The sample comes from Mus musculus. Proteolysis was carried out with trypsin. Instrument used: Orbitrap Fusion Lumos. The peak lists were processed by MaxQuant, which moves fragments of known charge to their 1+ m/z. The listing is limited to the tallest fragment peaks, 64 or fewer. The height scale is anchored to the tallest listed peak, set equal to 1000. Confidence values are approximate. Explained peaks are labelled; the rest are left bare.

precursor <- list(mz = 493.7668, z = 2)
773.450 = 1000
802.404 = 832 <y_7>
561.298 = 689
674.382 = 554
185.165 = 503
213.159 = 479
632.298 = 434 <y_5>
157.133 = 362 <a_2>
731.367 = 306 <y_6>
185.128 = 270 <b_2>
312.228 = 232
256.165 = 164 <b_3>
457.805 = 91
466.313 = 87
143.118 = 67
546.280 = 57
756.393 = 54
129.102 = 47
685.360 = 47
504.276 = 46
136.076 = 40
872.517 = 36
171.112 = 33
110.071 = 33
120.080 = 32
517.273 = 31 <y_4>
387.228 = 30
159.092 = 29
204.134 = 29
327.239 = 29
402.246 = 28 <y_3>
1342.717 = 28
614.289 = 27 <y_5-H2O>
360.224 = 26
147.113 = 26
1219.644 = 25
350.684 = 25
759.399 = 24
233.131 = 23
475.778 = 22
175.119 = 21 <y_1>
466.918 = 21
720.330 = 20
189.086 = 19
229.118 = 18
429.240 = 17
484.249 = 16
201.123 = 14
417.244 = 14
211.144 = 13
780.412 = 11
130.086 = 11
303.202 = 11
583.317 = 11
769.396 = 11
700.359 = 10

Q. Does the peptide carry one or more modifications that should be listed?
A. Yes, record formylation on S5.

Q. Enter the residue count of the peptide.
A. It has 9 residues.

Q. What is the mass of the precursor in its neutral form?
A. 985.519 Da, which is the difference m/z − 1.00728 multiplied by 2.

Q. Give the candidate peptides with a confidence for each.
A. ALAVS[+27.9949]DLNR - highly likely

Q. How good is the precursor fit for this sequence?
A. That is an error of -0.2 ppm, since the calculated m/z is 493.7669.

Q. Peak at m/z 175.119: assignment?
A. Peak m/z 175.119 -> y_1: the last residue (R), charge 1+.

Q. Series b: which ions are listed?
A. b2 and b3.